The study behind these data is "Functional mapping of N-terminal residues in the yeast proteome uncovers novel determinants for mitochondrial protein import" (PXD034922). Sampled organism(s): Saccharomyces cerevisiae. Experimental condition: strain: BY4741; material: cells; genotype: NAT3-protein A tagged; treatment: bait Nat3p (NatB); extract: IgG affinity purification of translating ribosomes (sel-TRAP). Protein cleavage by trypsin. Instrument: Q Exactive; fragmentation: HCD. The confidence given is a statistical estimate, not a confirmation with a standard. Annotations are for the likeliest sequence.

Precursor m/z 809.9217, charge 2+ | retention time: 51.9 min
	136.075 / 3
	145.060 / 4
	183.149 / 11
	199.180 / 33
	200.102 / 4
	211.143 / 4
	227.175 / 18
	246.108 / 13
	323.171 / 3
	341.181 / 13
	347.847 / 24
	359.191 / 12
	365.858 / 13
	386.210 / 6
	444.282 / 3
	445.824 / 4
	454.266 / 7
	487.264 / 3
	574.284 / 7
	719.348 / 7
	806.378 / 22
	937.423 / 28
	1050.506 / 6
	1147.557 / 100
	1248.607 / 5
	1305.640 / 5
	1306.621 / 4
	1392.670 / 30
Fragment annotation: 386.210 (y3), 487.264 (y4), 719.348 (y6), 806.378 (y7), 937.423 (y8), 1050.506 (y9), 1147.557 (y10), 574.284 (y10^2+), 1248.607 (y11), 1305.640 (y12), 1392.670 (y13), 227.175 (b2), 454.266 (b5-H2O), 199.180 (a2), 145.060 (int. SG), 183.149 (int. PI-CO), 211.143 (int. PI), 246.108 (int. SGT), 359.191 (int. LSGT)
Best hit: LLSGTPIMSTMTPNR
Estimated confidence: 99%
Theoretical neutral mass: 1617.8218 Da; Precursor mass error: +4.3 ppm; Bond coverage: 10 of 14; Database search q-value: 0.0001; Protein match: Nucleolar protein NET1 (NET1, P47035); Precursor neutral mass: 1617.829 Da; Stretches of unproven order: T10-M11, P13-R15